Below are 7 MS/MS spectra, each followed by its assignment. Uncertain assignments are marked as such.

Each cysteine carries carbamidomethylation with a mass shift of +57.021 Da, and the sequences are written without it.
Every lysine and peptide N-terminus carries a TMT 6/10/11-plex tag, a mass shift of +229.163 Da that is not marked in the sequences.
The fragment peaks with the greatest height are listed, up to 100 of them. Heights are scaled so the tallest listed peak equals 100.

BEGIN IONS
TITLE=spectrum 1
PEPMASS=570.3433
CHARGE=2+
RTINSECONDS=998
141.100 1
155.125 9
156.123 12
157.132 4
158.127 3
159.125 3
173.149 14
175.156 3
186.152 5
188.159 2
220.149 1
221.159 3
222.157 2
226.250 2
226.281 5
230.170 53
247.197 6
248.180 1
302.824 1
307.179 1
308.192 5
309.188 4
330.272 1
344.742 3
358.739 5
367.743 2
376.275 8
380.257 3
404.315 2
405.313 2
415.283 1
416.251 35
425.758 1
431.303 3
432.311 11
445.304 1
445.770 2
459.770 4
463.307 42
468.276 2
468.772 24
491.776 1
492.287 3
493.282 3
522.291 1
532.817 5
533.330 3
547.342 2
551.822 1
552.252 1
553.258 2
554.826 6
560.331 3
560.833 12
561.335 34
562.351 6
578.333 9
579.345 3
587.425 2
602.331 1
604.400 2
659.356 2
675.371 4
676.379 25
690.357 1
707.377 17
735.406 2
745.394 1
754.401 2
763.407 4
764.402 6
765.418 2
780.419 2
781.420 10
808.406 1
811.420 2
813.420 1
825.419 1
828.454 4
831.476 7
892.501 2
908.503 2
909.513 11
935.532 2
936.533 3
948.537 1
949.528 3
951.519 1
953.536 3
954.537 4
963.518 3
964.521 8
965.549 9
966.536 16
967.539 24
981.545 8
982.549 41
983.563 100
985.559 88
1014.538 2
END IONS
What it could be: unidentified

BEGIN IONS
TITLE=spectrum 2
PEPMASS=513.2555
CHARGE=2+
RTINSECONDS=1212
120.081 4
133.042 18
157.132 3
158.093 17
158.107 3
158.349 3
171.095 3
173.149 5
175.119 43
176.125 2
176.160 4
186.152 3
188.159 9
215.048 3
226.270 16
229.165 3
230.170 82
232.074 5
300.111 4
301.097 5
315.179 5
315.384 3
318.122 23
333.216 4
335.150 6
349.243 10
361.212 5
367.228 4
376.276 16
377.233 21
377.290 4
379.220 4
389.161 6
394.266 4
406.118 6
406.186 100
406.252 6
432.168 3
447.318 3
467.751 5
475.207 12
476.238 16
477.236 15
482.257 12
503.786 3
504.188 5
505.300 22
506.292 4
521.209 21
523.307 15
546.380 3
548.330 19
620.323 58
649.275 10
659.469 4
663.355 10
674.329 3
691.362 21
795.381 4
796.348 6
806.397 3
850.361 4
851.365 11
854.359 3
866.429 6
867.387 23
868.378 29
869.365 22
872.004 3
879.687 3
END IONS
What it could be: no reliable match

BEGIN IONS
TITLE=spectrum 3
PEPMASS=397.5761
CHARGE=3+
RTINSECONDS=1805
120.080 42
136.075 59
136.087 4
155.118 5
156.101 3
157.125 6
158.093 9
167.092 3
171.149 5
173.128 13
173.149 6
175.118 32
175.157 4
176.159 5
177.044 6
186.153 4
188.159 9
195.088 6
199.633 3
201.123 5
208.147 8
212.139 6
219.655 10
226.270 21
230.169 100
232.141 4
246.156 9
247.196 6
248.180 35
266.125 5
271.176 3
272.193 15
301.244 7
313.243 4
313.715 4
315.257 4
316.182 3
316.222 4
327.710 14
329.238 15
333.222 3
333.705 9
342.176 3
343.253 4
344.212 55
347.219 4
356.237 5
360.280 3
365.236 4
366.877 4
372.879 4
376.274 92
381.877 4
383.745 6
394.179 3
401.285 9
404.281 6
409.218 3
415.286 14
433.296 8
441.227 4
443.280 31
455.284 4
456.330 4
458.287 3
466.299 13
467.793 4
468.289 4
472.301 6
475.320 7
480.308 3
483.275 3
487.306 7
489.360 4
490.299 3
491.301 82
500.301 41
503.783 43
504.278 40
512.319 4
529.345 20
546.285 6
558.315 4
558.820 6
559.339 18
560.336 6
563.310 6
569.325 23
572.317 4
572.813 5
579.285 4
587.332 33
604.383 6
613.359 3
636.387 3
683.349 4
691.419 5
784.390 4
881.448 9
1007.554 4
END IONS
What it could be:
* NVGSLDK, moderate
Fragment matches:
  230.169 tag ion
  246.156 y2^2
  344.212 b1
  376.274 y1
  415.286 a2
  443.280 b2
  483.275 b3-NH3
  491.301 y2
  500.301 b3
  559.339 a4
  569.325 b4-H2O
  587.332 b4
  604.383 y3
  691.419 y4

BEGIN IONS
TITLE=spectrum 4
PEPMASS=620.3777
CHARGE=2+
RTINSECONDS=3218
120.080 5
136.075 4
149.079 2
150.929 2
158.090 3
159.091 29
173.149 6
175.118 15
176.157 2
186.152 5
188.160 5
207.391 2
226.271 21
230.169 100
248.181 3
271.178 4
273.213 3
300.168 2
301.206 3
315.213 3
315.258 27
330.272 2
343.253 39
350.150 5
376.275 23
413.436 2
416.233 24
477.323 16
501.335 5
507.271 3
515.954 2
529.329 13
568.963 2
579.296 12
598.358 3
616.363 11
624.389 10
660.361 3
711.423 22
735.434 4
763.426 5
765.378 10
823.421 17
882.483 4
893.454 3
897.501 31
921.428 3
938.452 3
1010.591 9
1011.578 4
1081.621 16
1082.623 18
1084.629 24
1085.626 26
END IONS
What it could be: no peptide assigned

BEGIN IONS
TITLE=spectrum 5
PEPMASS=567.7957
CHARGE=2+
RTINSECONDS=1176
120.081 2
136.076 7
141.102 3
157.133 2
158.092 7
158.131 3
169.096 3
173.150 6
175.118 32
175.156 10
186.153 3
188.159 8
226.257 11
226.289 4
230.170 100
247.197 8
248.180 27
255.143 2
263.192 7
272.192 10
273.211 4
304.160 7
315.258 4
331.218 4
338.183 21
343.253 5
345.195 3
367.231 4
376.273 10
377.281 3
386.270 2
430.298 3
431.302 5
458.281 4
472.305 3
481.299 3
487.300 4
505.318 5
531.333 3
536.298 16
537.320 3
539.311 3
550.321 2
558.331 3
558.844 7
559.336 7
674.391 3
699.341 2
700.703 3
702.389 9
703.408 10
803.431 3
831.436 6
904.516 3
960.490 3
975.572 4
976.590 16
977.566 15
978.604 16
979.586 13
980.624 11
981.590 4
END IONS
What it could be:
* LETEEER, low
Fragment matches:
  158.092 y1-NH3
  175.118 y1
  230.170 tag ion
  304.160 y2
  315.258 a1
  343.253 b1
  472.305 b2
  674.391 a4
  702.389 b4
  831.436 b5
  960.490 b6

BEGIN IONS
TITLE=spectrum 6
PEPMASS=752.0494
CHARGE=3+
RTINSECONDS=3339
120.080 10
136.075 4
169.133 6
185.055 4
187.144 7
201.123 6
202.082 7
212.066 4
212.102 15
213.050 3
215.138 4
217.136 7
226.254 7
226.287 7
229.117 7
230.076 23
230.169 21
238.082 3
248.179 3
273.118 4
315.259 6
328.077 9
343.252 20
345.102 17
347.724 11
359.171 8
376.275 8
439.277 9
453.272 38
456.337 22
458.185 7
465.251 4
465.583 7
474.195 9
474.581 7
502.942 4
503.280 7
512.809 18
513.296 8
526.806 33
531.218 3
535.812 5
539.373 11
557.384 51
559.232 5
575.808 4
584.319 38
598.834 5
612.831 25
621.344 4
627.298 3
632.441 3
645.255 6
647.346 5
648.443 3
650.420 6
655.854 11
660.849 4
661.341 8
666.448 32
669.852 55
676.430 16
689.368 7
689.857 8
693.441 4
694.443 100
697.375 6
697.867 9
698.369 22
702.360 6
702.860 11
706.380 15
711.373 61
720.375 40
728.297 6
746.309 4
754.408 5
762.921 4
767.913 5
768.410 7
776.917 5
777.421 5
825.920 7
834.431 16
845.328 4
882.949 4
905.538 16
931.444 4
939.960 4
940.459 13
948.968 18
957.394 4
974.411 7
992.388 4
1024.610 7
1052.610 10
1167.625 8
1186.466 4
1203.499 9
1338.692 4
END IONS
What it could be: unassigned

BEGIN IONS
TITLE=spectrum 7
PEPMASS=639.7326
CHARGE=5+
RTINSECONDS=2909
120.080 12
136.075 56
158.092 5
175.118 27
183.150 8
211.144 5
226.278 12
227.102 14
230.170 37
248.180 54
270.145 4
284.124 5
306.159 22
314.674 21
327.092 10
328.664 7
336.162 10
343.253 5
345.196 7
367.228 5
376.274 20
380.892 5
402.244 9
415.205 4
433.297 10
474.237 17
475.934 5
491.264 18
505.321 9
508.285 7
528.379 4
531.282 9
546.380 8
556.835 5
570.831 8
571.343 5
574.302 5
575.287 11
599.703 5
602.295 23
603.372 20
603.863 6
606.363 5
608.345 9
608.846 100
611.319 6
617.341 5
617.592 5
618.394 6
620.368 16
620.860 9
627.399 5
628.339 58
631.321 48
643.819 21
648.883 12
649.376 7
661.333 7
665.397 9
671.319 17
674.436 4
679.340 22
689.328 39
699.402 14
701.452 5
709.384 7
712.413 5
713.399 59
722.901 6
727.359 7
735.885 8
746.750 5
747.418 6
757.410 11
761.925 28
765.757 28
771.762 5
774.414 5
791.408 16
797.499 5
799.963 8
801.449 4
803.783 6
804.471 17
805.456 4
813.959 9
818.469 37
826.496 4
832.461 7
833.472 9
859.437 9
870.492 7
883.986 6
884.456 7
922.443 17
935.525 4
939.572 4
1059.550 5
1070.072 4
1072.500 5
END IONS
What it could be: not identified

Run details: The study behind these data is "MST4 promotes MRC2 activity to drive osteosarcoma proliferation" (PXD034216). Taxon: Homo sapiens. The sample: strain: SaOS-2; material: osteosarcoma cells; tmt mix: MST4 overexpression and empty vector control, three replicates each. Protease for the digest: trypsin. Recorded with HCD fragmentation (instrument: Orbitrap Fusion).